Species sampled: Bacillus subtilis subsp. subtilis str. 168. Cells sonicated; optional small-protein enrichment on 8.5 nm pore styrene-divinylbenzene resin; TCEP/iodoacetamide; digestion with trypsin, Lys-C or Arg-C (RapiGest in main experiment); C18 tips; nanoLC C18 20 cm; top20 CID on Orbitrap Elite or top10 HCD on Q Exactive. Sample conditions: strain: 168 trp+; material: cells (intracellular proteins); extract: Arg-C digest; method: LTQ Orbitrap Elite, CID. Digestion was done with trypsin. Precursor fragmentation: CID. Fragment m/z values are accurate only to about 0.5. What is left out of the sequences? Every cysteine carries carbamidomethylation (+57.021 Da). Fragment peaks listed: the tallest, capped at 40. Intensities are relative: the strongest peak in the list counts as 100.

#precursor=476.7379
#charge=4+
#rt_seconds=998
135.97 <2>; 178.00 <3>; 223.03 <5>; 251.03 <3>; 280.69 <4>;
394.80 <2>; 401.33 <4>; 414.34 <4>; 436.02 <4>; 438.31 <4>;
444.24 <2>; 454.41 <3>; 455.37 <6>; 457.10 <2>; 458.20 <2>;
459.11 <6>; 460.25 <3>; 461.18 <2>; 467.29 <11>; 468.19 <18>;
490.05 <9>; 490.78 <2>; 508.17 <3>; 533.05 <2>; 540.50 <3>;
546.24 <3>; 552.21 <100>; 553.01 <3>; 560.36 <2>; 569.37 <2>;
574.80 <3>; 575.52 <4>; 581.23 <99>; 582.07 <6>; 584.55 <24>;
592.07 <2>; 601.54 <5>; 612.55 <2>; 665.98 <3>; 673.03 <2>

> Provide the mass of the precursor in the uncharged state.
In daltons, 1902.922, from (m/z − 1.00728) × 4.

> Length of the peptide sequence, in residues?
Residue count: 16.

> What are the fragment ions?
{"552.21": "y14+++", "581.23": "y15+++", "468.19": "b12+++", "490.05": "y12+++", "223.03": "a2", "601.54": "y10++", "665.98": "y11++", "251.03": "b2", "673.03": "b11++"}

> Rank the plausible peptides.
YSGEHEWVKVEGEKAR
Confidence: confident

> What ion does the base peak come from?
The peak at m/z 552.21 is y14+++: the last 14 residues (GEHEWVKVEGEKAR), charge 3+.

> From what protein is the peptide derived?
Glycine cleavage system H protein (gcvH, O32174), residues 9 to 24.